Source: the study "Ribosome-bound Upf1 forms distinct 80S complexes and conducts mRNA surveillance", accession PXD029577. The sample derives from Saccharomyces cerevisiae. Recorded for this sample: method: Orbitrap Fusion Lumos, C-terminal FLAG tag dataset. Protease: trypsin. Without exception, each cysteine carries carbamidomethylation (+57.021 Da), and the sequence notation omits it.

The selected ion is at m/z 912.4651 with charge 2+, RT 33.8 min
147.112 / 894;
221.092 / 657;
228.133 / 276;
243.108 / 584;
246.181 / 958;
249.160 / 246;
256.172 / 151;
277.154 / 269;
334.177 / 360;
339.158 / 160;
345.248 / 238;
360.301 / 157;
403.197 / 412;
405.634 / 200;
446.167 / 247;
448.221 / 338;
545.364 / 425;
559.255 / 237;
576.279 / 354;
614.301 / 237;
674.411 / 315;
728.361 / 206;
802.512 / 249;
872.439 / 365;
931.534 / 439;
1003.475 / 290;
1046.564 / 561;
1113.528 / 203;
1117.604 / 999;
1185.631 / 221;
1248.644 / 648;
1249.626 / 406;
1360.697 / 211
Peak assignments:
y1	147.112
y2	246.181
y3	345.248
y5	545.364
y6	674.411
y7	802.512
y8	931.534
y9	1046.564
y10	1117.604
y11	1248.644
b2	221.092
b3	334.177
b4	448.221
b5	576.279
b5-NH3	559.255
LN internal	228.133
NQ internal	243.108
QMAD internal	446.167
Shortlist: {"YGLNQMADEKESLVVK": "99%"}
Modifications: none; Elemental formula: C79H130N20O27S; Monoisotopic mass: 1822.9135 Da; Mass error: +1.2 ppm; Share of listed intensity explained: 70%; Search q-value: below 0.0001; Organism: Saccharomyces cerevisiae; Neutral mass: 1822.916 Da; Order not shown by the fragments: Y1-G2, S12-L13